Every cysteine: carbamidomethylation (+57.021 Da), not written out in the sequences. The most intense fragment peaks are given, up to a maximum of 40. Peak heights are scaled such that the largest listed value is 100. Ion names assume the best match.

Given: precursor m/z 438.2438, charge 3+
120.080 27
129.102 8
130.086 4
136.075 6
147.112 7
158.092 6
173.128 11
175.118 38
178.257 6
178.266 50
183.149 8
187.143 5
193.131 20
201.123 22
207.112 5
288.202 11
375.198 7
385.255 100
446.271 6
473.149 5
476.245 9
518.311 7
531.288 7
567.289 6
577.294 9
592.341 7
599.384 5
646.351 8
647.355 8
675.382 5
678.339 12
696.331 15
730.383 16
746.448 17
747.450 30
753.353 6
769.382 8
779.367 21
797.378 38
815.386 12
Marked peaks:
* 175.118 = y1
* 288.202 = y2
* 385.255 = y3
* 193.131 = y3^2+
* 599.384 = y5
* 592.341 = y10^2+
* 815.386 = b7
* 158.092 = y1-NH3
* 567.289 = b5-H2O
* 696.331 = b6-H2O
* 797.378 = b7-H2O
Candidate: EGIREETIPLR (99%)
Elemental formula: C56H97N17O19
Precursor mass error: -3.9 ppm
Bond coverage: 6 of 10
Precursor neutral mass: 1311.710 Da
Stretches of unproven order: G2-E6

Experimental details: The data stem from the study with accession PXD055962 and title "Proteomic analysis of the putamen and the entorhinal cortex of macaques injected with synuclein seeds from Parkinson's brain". Conditions of this sample: organism: Papio (baboon). The digest was prepared with trypsin. The mass spectrometer used was Orbitrap Fusion Lumos, with HCD as the fragmentation method.